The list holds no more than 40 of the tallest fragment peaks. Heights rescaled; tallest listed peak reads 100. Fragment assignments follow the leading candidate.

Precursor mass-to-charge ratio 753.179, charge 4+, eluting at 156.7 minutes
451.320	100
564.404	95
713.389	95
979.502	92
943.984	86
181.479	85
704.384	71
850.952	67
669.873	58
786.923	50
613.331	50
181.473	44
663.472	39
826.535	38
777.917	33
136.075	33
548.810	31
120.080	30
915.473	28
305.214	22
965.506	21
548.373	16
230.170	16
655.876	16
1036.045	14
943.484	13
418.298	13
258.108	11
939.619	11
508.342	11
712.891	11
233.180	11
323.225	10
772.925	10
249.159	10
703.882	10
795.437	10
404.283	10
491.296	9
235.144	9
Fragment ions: 451.320 is y1; 564.404 is y2; 663.472 is y3; 826.535 is y4; 939.619 is y5; 491.296 is b3 2+; 548.810 is b4 2+; 613.331 is b5 2+; 669.873 is b6 2+; 713.389 is b7 2+; 786.923 is b8 2+; 850.952 is b9 2+; 915.473 is b10 2+; 943.984 is b11 2+; 979.502 is b12 2+; 1036.045 is b13 2+; 704.384 is b7-H2O 2+; 777.917 is b8-H2O 2+; 258.108 is int(QE); 120.080 is immonium F; 136.075 is immonium Y; 305.214 is cleaved tag
Ranked matches:
- [TMTpro]-DK[TMTpro]EDELSFQEGAIIYVIK[TMTpro], probability 0.99
Mods: a TMTpro tag on the N-terminus, a TMTpro tag on K2 and a TMTpro tag on K18 | Matched intensity: 77% | Bond coverage: 15 of 17 | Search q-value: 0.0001 | Measured neutral mass: 3008.687 Da

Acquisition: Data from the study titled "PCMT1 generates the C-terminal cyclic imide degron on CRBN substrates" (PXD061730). Organisms in this study: Homo sapiens and Mus musculus. Sample conditions: run type: fraction series; material: hippocampus; tmt channels: wild type and Crbn knockout mice (4 each); fraction: 7. Digested with trypsin. Acquired on Orbitrap Eclipse with HCD.